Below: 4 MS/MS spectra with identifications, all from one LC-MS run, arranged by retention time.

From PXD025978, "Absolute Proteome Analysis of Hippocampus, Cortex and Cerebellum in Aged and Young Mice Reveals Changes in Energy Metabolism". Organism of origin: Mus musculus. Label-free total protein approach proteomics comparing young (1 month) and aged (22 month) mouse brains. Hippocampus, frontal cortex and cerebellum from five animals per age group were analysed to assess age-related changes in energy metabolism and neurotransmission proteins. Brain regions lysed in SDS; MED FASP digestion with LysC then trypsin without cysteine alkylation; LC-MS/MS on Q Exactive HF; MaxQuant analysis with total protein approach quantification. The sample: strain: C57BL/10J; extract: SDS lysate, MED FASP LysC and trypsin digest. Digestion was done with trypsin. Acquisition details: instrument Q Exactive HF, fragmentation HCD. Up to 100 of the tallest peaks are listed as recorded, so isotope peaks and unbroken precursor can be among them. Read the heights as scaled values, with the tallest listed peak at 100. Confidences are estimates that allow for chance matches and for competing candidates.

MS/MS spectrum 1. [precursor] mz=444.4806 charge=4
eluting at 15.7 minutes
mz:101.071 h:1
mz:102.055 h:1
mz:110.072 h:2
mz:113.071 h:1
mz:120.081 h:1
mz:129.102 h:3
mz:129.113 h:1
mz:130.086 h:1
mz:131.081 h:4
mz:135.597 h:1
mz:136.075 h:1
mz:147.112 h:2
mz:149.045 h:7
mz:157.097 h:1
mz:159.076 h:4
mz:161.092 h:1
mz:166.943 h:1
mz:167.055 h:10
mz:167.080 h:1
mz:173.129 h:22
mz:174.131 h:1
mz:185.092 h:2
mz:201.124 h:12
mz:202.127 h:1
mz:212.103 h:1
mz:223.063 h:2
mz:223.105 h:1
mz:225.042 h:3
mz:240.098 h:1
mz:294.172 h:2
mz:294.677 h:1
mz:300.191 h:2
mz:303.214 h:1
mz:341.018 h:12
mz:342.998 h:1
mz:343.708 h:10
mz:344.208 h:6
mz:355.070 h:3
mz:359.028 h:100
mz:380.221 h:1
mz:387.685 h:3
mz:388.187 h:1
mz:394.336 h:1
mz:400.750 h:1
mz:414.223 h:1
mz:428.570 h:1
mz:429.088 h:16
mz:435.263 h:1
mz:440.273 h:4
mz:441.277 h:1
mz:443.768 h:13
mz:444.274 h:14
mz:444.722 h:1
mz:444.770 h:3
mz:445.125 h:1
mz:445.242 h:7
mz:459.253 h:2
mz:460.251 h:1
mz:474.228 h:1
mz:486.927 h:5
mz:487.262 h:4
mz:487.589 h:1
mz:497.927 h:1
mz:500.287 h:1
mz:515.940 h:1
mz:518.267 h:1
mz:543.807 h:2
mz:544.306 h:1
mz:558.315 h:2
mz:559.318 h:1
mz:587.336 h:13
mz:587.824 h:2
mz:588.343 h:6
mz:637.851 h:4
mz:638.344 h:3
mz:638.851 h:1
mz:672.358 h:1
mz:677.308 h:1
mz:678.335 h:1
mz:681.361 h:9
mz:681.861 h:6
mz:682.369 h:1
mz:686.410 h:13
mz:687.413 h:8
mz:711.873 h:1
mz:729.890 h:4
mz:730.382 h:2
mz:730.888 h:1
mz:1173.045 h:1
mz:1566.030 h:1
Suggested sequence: ASASPSTSSTSSRPRAPK - 0.90
Modifications: none
Measured neutral mass: 1773.893 Da
Matched peaks:
129.102 y1-H2O
129.113 Imm-R
130.086 y1-NH3
131.081 a2
147.112 y1
159.076 b2
212.103 b3-H2O
486.927 y14 3+
487.262 y14 3+ isotope
500.287 y9 2+
515.940 y15 3+
543.807 y10 2+
544.306 y10 2+ isotope
637.851 y12 2+
672.358 y13-H2O 2+
681.361 y13 2+
681.861 y13 2+ isotope
729.890 y14 2+

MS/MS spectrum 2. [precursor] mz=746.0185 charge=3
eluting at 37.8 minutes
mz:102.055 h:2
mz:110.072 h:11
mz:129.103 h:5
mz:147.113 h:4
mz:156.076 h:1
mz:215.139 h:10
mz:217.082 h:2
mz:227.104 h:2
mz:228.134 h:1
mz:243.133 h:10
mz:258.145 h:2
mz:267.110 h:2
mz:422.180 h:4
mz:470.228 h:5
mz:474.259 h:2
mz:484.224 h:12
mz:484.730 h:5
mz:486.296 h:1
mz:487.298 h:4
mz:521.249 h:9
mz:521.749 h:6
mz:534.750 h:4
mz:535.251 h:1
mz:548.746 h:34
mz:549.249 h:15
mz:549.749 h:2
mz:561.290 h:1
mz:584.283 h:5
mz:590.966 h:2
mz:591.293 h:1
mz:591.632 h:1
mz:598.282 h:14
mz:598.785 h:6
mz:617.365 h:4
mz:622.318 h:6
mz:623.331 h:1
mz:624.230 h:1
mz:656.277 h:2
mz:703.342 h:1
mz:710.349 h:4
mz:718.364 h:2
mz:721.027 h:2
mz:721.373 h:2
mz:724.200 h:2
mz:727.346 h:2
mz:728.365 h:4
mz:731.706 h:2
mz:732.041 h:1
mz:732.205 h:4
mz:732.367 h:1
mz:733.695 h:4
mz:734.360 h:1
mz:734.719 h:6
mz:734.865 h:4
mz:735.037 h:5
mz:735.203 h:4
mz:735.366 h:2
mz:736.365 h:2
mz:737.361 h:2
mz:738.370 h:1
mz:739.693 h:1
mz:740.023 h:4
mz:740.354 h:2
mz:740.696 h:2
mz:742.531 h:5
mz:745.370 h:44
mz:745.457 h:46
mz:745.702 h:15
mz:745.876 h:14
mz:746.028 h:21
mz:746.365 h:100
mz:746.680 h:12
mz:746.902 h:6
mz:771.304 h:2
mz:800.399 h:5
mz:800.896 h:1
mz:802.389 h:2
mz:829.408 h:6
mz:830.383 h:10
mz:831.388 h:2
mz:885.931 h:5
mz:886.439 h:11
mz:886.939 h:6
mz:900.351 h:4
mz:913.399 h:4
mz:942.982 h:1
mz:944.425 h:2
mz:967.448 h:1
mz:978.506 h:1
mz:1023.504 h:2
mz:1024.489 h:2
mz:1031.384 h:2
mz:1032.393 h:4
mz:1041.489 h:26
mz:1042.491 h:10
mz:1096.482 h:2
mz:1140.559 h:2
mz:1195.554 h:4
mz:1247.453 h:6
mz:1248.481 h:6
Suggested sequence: RFFESYHEVPDGTQCHRK - 0.90
Modifications: none
Measured neutral mass: 2235.034 Da
Matched peaks:
102.055 Imm-E
110.072 Imm-H
129.103 y1-H2O
147.113 y1
217.082 internal ES
267.110 internal HE
484.224 b7 2+
484.730 b7 2+ isotope
521.249 y9 2+
521.749 y9 2+ isotope
548.746 b8 2+
549.249 b8 2+ isotope
549.749 b8 2+ 2nd isotope
598.282 b9 2+
598.785 b9 2+ isotope
802.389 a6
829.408 y7
830.383 b6
831.388 b6 isotope
967.448 b7
1041.489 y9
1042.491 y9 isotope
1096.482 b8
1140.559 y10
1195.554 b9

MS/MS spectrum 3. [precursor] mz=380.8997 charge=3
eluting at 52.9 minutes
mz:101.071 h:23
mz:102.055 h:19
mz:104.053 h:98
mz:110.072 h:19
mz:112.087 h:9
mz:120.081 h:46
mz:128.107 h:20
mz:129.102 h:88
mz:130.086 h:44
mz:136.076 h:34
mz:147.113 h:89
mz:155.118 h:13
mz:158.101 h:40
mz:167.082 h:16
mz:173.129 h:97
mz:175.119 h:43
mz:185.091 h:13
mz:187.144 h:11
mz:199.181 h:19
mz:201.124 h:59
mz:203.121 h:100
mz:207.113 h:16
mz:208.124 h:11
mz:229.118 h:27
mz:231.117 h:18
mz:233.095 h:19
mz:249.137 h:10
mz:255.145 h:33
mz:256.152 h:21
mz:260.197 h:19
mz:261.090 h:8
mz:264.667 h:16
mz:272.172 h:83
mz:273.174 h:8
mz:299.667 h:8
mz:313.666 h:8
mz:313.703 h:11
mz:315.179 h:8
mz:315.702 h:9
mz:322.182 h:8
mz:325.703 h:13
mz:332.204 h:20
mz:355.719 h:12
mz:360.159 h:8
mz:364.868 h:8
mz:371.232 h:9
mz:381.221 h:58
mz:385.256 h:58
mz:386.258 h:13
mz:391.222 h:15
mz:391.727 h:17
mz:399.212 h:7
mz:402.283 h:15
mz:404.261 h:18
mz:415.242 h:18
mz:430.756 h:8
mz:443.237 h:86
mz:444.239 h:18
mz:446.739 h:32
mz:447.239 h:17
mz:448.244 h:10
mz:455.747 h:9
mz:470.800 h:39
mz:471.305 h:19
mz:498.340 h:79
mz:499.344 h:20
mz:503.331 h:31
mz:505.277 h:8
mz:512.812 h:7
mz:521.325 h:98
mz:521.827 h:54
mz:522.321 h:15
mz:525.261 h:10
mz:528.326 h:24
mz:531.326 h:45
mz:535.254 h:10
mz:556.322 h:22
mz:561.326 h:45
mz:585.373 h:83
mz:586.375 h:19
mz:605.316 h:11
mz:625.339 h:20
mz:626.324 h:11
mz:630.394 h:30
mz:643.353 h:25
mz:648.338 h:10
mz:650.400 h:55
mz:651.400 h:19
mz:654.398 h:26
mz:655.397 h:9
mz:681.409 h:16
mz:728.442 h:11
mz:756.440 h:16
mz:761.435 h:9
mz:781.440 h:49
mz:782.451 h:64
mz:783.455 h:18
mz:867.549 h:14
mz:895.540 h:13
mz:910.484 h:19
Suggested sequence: GRTQLSLLPR - 0.99
Modifications: none
Measured neutral mass: 1139.677 Da
Matched peaks:
101.071 Imm-Q
112.087 Imm-R-NH3
175.119 y1
255.145 y2-NH3
272.172 y2
273.174 y2 isotope
313.666 b6-NH3 2+
315.179 b3
322.182 b6 2+
385.256 y3
386.258 y3 isotope
415.242 a4
443.237 b4
444.239 b4 isotope
498.340 y4
499.344 y4 isotope
528.326 a5
556.322 b5
585.373 y5
586.375 y5 isotope
625.339 b6-H2O
626.324 b6-NH3
643.353 b6
728.442 a7
756.440 b7
Likely also present: MVEMFVRTK (3+), giving y1 147.113, b2 231.117, b3 360.159, y3 404.261, y4 503.331, y5 650.400, y6 781.440, y7 910.484

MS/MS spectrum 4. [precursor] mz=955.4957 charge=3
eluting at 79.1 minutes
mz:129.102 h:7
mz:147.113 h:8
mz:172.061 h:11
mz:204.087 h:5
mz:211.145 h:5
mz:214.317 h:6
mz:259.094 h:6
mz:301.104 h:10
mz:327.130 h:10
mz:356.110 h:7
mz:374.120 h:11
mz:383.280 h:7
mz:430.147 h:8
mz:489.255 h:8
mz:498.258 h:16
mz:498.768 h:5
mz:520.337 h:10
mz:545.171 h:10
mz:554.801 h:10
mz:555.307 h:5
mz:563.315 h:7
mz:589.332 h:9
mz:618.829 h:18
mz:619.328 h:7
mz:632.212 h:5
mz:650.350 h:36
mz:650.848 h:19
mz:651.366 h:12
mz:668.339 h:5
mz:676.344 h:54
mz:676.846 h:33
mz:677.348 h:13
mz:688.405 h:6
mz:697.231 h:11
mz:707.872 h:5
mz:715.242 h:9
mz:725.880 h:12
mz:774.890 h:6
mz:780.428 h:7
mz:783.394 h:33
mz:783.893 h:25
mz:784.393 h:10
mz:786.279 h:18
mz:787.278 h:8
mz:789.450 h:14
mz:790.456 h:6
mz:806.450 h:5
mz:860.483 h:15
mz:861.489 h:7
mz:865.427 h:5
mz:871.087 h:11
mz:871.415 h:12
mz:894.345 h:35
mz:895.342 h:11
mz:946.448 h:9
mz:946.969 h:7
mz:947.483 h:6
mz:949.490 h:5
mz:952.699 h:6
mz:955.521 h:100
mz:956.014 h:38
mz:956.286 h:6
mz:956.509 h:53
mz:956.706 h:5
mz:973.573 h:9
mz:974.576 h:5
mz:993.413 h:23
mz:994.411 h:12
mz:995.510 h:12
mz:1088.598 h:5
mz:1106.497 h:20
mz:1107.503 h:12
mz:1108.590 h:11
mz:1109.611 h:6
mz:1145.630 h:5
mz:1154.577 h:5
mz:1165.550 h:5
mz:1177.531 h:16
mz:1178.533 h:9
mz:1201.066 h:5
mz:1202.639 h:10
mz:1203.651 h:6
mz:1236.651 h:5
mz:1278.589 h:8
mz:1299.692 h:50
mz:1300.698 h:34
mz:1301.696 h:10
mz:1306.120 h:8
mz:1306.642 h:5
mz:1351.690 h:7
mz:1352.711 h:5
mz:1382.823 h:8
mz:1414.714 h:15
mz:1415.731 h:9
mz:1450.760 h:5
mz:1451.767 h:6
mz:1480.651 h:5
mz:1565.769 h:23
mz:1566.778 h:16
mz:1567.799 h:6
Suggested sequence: RLLHMESQLQDVDPGGDLATVNSQLK - 0.99
Modifications: none
Measured neutral mass: 2863.465 Da
Matched peaks:
129.102 y1-H2O
147.113 y1
327.130 internal DPGG
383.280 b3
489.255 b8-H2O 2+
498.258 b8 2+
520.337 b4
554.801 b9 2+
555.307 b9 2+ isotope
589.332 y5
618.829 b10 2+
619.328 b10 2+ isotope
650.350 y13 2+
650.848 y13 2+ isotope
676.344 b11 2+
676.846 b11 2+ isotope
677.348 b11 2+ 2nd isotope
688.405 y6
707.872 y14 2+
725.880 b12 2+
774.890 b13-NH3 2+
780.428 b6
783.394 b13 2+
783.893 b13 2+ isotope
784.393 b13 2+ 2nd isotope
789.450 y7
790.456 y7 isotope
860.483 y8
861.489 y8 isotope
946.448 b17 2+
949.490 parent-H2O 3+
973.573 y9
974.576 y9 isotope
995.510 b8
1088.598 y10
1108.590 b9
1145.630 y11
1202.639 y12
1203.651 y12 isotope
1236.651 b10
1299.692 y13
1300.698 y13 isotope
1301.696 y13 2nd isotope
1351.690 b11
1414.714 y14
1450.760 b12
1451.767 b12 isotope
1565.769 b13
1566.778 b13 isotope